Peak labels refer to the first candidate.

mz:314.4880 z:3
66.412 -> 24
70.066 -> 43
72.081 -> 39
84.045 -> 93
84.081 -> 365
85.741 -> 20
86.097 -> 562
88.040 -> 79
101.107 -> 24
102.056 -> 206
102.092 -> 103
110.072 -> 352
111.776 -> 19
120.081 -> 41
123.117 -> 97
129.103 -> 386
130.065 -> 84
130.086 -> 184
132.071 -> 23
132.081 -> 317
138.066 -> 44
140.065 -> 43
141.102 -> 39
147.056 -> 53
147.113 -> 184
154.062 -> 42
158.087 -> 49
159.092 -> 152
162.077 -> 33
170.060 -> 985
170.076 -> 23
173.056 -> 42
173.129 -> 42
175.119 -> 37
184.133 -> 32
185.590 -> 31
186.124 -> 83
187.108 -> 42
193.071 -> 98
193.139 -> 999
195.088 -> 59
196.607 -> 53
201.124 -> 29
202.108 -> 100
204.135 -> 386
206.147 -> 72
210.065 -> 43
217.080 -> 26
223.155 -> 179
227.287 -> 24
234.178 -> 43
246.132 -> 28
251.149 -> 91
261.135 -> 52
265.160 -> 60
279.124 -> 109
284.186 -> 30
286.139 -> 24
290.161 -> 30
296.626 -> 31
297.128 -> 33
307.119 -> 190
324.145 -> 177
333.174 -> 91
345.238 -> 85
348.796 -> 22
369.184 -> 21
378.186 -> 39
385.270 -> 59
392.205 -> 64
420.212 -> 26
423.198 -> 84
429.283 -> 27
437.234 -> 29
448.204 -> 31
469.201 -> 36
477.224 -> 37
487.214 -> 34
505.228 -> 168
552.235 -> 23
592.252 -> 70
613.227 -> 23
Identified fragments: {"84.045": "imm(E-H2O)", "84.081": "imm(K-NH3)", "86.097": "imm(L/I)", "88.040": "imm(D)", "101.107": "imm(K)", "102.056": "imm(E)", "110.072": "imm(H)", "129.103": "y1-H2O", "130.086": "y1-NH3", "147.113": "y1", "158.087": "y3-H2O^2", "159.092": "imm(W)", "186.124": "y2-H2O", "187.108": "y2-NH3", "204.135": "y2", "286.139": "internal IGD", "324.145": "b2", "333.174": "y3", "369.184": "y7-H2O^2", "378.186": "y7^2", "423.198": "internal HIGD", "437.234": "b3", "448.204": "y4", "487.214": "y5-H2O", "505.228": "y5"}
Interpretation: WHIGDEGK [0.99]
Modifications: none | Elemental formula: C42H60N12O13 | Error: +2.0 ppm | Explained intensity: 43% | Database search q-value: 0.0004 | Precursor neutral mass: 940.442 Da | Residues the ladder does not order: none

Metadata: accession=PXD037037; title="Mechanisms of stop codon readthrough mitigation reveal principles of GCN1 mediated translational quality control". The study covers Caenorhabditis elegans and Homo sapiens. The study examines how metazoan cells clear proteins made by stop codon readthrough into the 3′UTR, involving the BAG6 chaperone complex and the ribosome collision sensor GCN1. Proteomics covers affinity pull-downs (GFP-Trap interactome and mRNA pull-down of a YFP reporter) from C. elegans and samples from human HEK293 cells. The peptides come from proteins digested with trypsin. Peptides were fragmented with HCD and the spectra were recorded on Q Exactive HF.